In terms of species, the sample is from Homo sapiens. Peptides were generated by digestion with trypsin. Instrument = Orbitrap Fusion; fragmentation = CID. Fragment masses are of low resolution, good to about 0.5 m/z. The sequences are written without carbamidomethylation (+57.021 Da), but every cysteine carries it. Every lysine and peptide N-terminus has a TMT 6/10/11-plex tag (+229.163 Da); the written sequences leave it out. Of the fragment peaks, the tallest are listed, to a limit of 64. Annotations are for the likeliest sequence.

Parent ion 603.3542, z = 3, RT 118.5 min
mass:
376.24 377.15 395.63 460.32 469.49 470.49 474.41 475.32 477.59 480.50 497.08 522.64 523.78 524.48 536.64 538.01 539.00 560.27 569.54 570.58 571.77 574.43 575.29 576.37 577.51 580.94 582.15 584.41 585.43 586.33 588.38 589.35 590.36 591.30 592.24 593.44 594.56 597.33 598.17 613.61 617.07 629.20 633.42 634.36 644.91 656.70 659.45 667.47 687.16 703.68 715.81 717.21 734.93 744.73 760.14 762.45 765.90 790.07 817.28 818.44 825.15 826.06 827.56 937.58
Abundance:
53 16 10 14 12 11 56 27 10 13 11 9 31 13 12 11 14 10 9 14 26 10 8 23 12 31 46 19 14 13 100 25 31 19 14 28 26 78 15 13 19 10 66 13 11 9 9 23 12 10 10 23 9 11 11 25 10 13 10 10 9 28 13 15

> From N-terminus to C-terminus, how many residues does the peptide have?
Number of residues: 11.

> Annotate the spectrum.
376.24 [y1]; 377.15 [y1 M+1]; 474.41 [b5++]; 475.32 [y2]; 523.78 [b6++]; 576.37 [y3]; 588.38 [b7++]; 597.33 [prec-H2O+++]; 617.07 [b8++]; 633.42 [y4]; 634.36 [y4 M+1]; 667.47 [b9++]; 762.45 [y5]; 818.44 [b4]

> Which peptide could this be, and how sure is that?
RWFVEVEGTVK
Match confidence: 99%
Not ruled out: nothing close

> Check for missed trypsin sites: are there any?
After R1; 1 in total.

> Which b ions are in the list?
b4, b5, b6, b7, b8 and b9.